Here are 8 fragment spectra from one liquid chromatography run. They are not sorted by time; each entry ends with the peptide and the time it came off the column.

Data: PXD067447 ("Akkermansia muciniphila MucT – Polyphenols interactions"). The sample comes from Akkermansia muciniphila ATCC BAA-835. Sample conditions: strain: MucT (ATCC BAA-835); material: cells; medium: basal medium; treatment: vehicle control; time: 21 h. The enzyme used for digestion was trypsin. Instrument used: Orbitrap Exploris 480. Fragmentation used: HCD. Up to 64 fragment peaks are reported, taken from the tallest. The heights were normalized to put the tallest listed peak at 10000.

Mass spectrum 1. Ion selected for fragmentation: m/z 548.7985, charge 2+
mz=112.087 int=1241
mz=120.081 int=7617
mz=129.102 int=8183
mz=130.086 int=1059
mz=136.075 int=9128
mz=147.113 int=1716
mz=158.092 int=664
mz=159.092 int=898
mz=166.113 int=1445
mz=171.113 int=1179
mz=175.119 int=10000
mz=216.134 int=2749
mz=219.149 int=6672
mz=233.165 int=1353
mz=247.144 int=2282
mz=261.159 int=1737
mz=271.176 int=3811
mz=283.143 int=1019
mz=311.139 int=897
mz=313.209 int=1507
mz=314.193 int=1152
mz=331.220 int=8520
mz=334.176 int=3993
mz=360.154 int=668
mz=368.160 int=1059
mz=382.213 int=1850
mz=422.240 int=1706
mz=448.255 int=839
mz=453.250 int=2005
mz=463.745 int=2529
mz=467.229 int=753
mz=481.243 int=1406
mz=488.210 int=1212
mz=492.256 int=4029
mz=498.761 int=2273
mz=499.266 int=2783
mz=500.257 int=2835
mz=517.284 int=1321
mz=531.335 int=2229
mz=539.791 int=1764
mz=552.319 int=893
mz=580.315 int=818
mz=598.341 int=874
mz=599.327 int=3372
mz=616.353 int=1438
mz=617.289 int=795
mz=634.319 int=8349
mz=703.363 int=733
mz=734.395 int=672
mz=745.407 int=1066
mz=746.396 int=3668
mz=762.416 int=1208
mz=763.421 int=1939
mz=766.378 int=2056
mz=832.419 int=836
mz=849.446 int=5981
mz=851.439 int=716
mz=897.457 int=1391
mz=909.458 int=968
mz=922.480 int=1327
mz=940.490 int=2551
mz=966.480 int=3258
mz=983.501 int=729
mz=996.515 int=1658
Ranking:
1. LGYFVADRR: 0.99
Fragment ions: y1 = 175.119 | imm(Y) = 136.075 | y2 = 331.220 | imm(F) = 120.081 | int FV-28 = 219.149 | y8^2 = 492.256 | b3 = 334.176 | y6-17 = 746.396 | y5-17 = 599.327 | y8-17 = 966.480 | y4-17 = 500.257 | y7^2 = 463.745 | int FV = 247.144 | b7 = 766.378 | a4 = 453.250 | y6 = 763.421 | y6^2 = 382.213 | precursor-18^2 = 539.791 | y2-18 = 313.209 | y5 = 616.353 | b4 = 481.243 | b8 = 922.480 | y4 = 517.284 | imm(R-17) = 112.087 | b2 = 171.113 | y2-17 = 314.193 | y6-18 = 745.407 | int GYF = 368.160 | int YF-28 = 283.143 | y7-17 = 909.458 | int YF = 311.139 | a5 = 552.319 | y5-18 = 598.341 | b5 = 580.315 | int GYFV = 467.229 | y8 = 983.501 | y1-17 = 158.092
Elution time: 19.2 minutes

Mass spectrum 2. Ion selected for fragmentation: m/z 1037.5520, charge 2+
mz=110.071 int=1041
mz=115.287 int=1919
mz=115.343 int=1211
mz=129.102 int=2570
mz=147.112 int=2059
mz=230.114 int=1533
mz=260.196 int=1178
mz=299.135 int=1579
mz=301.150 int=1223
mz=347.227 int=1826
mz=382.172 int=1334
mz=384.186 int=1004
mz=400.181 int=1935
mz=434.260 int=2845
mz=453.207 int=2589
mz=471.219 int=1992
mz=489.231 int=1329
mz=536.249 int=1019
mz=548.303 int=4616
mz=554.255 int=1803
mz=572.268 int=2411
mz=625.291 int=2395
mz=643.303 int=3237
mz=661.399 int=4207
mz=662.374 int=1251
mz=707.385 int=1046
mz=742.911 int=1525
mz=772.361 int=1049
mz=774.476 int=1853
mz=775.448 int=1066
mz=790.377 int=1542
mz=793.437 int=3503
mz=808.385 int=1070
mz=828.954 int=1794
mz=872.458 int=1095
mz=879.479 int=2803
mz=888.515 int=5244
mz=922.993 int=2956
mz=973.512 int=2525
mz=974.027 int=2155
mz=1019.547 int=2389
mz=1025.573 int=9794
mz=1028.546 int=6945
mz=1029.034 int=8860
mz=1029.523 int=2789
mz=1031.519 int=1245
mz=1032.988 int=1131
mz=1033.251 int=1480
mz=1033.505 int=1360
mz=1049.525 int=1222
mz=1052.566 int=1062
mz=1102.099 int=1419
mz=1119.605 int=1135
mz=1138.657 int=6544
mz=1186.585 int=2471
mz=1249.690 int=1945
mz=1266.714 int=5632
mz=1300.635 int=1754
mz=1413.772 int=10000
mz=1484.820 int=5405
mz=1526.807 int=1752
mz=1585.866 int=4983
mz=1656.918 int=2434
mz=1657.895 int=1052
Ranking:
1. GATSTATAFQLHNILNSSLK: 0.99
Fragment ions: y12 = 1413.772 | y9 = 1025.573 | precursor-17^2 = 1029.034 | precursor-18^2 = 1028.546 | y10 = 1138.657 | y11 = 1266.714 | y13 = 1484.820 | y8 = 888.515 | y14 = 1585.866 | y5 = 548.303 | y14^2 = 793.437 | b8-18 = 643.303 | y17^2 = 922.993 | y4 = 434.260 | y16^2 = 879.479 | y1-18 = 129.102 | y18^2 = 973.512 | b12 = 1186.585 | y15 = 1656.918 | b7-18 = 572.268 | y1 = 147.112 | b6-18 = 471.219 | y11-17 = 1249.690 | b5-18 = 400.181 | y7 = 774.476 | y3 = 347.227 | y15^2 = 828.954 | b13 = 1300.635 | b15 = 1526.807 | b4-18 = 299.135 | b9-18 = 790.377 | b3 = 230.114 | y13^2 = 742.911 | b6 = 489.231 | b11-18 = 1031.519 | b11 = 1049.525 | y2 = 260.196 | b9 = 808.385 | y12^2 = 707.385 | imm(H) = 110.071
Elution time: 33.6 minutes

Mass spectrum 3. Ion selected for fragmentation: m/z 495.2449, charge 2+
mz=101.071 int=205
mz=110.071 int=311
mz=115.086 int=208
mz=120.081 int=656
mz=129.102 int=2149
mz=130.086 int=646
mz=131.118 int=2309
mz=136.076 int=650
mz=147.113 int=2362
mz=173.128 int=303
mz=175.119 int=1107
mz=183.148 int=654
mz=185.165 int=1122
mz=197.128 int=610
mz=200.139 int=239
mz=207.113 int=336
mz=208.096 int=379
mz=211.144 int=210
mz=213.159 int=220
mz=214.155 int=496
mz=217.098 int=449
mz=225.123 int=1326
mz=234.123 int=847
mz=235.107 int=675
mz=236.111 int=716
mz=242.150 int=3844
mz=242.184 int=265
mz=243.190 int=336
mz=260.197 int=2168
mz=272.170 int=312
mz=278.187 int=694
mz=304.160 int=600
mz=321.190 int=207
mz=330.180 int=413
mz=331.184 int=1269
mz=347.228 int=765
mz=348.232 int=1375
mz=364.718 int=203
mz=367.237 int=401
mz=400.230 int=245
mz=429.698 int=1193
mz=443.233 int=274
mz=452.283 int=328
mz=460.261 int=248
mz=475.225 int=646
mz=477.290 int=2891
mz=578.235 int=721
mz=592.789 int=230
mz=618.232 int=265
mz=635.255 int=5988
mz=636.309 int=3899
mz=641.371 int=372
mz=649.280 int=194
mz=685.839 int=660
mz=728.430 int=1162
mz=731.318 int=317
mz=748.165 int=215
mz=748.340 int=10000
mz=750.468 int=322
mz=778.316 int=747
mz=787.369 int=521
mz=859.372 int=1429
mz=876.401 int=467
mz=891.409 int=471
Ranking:
1. LQIGCGNER: 0.99
Fragment ions: y7 = 748.340 | y6 = 635.255 | b2 = 242.150 | y8-17 = 859.372 | b2-17 = 225.123 | y8-18^2 = 429.698 | y1 = 175.119 | y5 = 578.235 | y4 = 475.225 | y2 = 304.160 | a2 = 214.155 | y8 = 876.401 | y7-17 = 731.318 | y6-17 = 618.232 | imm(Q) = 101.071
Elution time: 15.0 minutes

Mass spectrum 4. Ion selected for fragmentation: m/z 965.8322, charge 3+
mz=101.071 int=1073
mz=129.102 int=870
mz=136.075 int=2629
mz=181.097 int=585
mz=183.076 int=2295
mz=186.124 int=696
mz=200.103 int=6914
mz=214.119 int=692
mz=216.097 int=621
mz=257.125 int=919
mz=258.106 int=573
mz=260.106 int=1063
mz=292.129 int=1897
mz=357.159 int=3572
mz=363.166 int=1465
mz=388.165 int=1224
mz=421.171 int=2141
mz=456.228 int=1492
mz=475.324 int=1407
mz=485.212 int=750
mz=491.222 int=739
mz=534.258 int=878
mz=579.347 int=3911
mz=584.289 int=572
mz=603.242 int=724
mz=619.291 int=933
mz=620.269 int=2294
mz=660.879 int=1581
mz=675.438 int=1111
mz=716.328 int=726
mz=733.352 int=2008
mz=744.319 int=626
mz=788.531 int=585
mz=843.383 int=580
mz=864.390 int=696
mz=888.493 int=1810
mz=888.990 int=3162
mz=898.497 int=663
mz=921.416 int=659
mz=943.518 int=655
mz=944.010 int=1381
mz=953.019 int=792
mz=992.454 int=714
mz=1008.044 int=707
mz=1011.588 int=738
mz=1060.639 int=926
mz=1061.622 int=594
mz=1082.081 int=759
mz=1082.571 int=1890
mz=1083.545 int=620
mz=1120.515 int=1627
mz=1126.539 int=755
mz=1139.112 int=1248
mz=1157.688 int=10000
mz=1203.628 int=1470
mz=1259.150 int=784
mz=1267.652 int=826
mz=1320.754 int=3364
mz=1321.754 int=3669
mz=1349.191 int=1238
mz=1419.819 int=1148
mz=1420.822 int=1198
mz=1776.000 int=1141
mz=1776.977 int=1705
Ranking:
1. AQYQEIMQQPMQVYPGSQLTVSKIK: 0.99
Fragment ions: y11 = 1157.688 | b2 = 200.103 | y11^2 = 579.347 | y12 M+1 = 1321.754 | int QPM = 357.159 | y12 = 1320.754 | y16^2 M+1 = 888.990 | imm(Y) = 136.075 | b2-17 = 183.076 | b5 = 620.269 | int YQE = 421.171 | b6 = 733.352 | int QY = 292.129 | y16^2 = 888.493 | b9 = 1120.515 | y12^2 = 660.879 | int PMQV = 456.228 | b3 = 363.166 | y4 = 475.324 | y17-17^2 = 944.010 | int MQQ = 388.165 | y13 M+1 = 1420.822 | y13 = 1419.819 | y6 = 675.438 | imm(Q) = 101.071 | int MQ = 260.106 | int PMQVY = 619.291 | y10 = 1060.639 | int QQ = 257.125 | int YQEI = 534.258 | y1-18 = 129.102 | y19^2 = 1082.081 | b4 = 491.222 | b6-17 = 716.328 | b5-17 = 603.242 | b8 = 992.454 | y18-17^2 = 1008.044 | b7 = 864.390 | y17-18^2 = 943.518 | int SQ = 216.097 | y7 = 788.531
Elution time: 31.6 minutes

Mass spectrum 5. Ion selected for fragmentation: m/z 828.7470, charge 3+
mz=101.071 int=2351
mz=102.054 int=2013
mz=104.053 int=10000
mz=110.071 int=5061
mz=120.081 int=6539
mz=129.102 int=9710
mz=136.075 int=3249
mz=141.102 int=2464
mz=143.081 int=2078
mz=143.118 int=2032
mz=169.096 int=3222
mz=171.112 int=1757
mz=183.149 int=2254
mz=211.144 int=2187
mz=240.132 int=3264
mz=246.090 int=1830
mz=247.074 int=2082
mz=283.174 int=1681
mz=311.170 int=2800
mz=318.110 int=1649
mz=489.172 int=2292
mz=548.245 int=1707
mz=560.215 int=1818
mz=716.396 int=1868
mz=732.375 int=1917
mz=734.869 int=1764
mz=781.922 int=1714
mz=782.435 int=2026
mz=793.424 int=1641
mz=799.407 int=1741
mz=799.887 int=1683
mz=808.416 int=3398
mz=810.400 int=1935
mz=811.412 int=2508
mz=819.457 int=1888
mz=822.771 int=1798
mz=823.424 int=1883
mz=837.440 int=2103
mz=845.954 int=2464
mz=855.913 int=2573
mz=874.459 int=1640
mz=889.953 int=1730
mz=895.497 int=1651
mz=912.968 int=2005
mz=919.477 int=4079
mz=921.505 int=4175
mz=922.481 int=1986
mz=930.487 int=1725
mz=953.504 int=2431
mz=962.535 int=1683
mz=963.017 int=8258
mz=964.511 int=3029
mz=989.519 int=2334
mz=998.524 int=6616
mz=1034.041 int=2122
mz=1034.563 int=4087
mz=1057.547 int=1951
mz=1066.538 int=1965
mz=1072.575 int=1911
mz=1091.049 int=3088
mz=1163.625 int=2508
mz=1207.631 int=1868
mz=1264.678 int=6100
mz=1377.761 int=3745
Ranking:
1. DGMNAASFQNAITEILEQTFRK: 0.99
Fragment ions: imm(M) = 104.053 | y1-18 = 129.102 | y16^2 = 963.017 | y17^2 = 998.524 | imm(F) = 120.081 | y10 = 1264.678 | y7 = 921.505 | y15^2 = 919.477 | y11 = 1377.761 | y6 = 808.416 | y19^2 = 1091.049 | y9 = 1163.625 | y14^2 = 845.954 | imm(Q) = 101.071 | y17-18^2 = 989.519 | b5 = 489.172 | y18^2 = 1034.041 | y14-17^2 = 837.440 | int AA = 143.081 | imm(E) = 102.054 | y12-17^2 = 716.396 | int MN = 246.090 | b6 = 560.215 | y13^2 = 781.922
Elution time: 56.2 minutes

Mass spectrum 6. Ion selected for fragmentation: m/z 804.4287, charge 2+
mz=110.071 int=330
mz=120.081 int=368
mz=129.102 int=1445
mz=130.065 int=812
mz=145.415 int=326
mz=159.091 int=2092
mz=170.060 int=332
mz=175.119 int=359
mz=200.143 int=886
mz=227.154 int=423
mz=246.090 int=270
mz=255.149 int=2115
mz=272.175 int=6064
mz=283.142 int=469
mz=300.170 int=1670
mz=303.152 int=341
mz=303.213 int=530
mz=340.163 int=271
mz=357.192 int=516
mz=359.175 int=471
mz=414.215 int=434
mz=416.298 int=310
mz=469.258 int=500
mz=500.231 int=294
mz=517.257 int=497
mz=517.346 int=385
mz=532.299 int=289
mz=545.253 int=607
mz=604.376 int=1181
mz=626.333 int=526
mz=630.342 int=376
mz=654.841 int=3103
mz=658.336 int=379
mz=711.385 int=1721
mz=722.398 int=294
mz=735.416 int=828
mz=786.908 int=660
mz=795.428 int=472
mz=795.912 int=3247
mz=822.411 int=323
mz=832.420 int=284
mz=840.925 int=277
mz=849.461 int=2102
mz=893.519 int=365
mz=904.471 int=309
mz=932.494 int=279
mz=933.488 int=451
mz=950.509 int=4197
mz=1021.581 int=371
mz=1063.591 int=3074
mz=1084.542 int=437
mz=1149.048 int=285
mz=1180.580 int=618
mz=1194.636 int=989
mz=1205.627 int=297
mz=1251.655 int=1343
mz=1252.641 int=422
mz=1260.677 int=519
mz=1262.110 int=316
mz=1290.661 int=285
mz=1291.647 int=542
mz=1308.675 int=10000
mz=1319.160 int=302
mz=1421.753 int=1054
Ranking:
1. WLGGMLTNMSTIRK: 0.90
Fragment ions: y12 = 1308.675 | a2 = 272.175 | y8 = 950.509 | precursor-17^2 = 795.912 | y12^2 = 654.841 | y9 = 1063.591 | y7 = 849.461 | imm(W) = 159.091 | y13^2 = 711.385 | b2 = 300.170 | y1-18 = 129.102 | y11 = 1251.655 | y5 = 604.376 | y13 = 1421.753 | y10 = 1194.636 | y6 = 735.416 | b5 = 545.253 | y12-17 = 1291.647 | y2 = 303.213 | y11^2 = 626.333 | b3 = 357.192 | a5 = 517.257 | int LGGM = 359.175 | y8-17 = 933.488 | b4 = 414.215 | y4 = 517.346 | b6 = 658.336 | a6 = 630.342 | y3 = 416.298 | y9^2 = 532.299 | y12-18 = 1290.661 | y8-18 = 932.494 | int NM = 246.090
Elution time: 32.8 minutes

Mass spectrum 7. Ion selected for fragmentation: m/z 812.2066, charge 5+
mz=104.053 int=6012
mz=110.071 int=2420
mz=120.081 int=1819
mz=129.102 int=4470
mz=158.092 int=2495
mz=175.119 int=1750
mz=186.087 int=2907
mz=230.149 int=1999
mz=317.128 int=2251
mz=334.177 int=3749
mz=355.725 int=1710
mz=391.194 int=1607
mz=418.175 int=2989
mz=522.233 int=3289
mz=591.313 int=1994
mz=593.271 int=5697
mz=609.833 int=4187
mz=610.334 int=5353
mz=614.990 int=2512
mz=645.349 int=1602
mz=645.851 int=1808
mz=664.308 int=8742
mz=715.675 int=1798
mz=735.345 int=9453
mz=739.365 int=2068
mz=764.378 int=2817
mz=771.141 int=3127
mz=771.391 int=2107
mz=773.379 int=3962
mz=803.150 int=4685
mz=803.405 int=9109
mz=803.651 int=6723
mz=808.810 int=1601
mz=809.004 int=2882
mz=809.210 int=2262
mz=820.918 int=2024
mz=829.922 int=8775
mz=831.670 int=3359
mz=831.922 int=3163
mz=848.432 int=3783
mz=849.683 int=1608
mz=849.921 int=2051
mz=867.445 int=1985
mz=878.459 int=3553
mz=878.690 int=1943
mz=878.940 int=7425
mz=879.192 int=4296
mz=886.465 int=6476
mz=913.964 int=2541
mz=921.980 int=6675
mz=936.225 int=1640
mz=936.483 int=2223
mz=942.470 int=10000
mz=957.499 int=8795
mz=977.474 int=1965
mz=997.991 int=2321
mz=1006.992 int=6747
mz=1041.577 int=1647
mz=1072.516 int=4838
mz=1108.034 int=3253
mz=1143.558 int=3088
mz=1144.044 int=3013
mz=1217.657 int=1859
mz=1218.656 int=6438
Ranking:
1. NAMTKPPARYNEATLLAAMEGAGKLVHDEELAAAMSER: 0.99
Fragment ions: y18^2 = 942.470 | y7 = 735.345 | b18^2 = 957.499 | b15^2 = 829.922 | y6 = 664.308 | y19^2 = 1006.992 | b17^2 = 921.980 | b16^2 = 886.465 | imm(M) = 104.053 | y5 = 593.271 | y20^2 = 1072.516 | b14^2 = 773.379 | y8 = 848.432 | y4 = 522.233 | y21^2 = 1108.034 | y22^2 = 1143.558 | b4 = 418.175 | b2 = 186.087 | b14-18^2 = 764.378 | y17^2 = 913.964 | b17^3 = 614.990 | a2 = 158.092 | imm(H) = 110.071 | y19-18^2 = 997.991 | b3 = 317.128 | y15^2 = 849.921 | b15-18^2 = 820.918 | int TK = 230.149 | b16^3 = 591.313 | b25^3 = 867.445 | y9 = 977.474 | y1 = 175.119 | y3 = 391.194
Elution time: 42.8 minutes

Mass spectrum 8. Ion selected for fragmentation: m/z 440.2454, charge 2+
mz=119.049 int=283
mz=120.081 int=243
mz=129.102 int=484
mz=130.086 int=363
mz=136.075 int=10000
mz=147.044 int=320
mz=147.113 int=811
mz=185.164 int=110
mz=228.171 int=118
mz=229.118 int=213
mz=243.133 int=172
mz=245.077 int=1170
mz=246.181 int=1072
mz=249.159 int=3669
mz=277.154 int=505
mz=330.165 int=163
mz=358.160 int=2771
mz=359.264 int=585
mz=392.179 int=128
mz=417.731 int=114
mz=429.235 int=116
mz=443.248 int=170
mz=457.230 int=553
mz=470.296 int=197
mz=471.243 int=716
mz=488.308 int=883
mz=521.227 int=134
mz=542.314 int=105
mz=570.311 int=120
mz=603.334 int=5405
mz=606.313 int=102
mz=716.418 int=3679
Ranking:
1. YLDELVK: 0.99
Fragment ions: imm(Y) = 136.075 | y5 = 603.334 | y6 = 716.418 | a2 = 249.159 | int LDE = 358.160 | int DE = 245.077 | y2 = 246.181 | y4 = 488.308 | y1 = 147.113 | int LDEL = 471.243 | y3 = 359.264 | int DELV = 457.230 | b2 = 277.154 | y1-18 = 129.102 | y1-17 = 130.086 | int LD = 229.118 | y4-18 = 470.296 | int EL = 243.133 | b4 = 521.227 | b3 = 392.179 | y2-18 = 228.171
Elution time: 23.5 minutes